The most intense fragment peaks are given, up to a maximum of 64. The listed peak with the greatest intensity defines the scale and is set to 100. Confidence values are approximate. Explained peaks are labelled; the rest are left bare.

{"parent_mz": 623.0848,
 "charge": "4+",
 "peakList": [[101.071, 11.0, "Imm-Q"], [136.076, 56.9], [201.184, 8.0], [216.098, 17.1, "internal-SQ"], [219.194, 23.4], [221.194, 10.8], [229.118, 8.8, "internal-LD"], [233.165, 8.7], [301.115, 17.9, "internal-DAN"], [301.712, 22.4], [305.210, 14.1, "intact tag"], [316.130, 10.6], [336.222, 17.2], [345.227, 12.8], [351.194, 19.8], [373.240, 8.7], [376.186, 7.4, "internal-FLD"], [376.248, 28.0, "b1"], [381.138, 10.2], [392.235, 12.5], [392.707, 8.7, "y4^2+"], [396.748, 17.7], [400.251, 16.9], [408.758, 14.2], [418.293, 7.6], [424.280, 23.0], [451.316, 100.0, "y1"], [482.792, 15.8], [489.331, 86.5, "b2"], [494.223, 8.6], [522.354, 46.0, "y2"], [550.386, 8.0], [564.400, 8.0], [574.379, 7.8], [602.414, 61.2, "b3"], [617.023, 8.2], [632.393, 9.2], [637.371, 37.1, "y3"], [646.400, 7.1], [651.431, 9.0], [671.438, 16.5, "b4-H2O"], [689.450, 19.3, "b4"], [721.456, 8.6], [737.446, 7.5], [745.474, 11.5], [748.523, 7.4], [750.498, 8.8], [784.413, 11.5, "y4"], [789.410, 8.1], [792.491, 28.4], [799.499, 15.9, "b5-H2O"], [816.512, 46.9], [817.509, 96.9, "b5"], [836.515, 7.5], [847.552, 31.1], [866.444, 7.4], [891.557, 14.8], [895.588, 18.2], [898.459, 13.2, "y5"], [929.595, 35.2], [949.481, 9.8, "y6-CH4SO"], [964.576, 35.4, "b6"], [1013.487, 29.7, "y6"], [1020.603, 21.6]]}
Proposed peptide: [+304.2054]-ALLSQFLDANVDNM[+15.9949]DAK[+304.2054], probability 0.99
PTMs: an iTRAQ 8-plex tag on the N-terminus, oxidation on M14 and an iTRAQ 8-plex tag on K17; Error: +0.3 ppm; Matched intensity: 52%; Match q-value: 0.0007; Source protein: Pep3/Vps18/deep orange domain-containing protein (PHATR_44037, B5Y555)

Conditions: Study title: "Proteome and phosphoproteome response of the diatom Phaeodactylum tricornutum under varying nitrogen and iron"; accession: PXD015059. The specimen is from Phaeodactylum tricornutum. Experimental condition: material: cells. enzyme=trypsin. Run on LTQ Orbitrap Velos.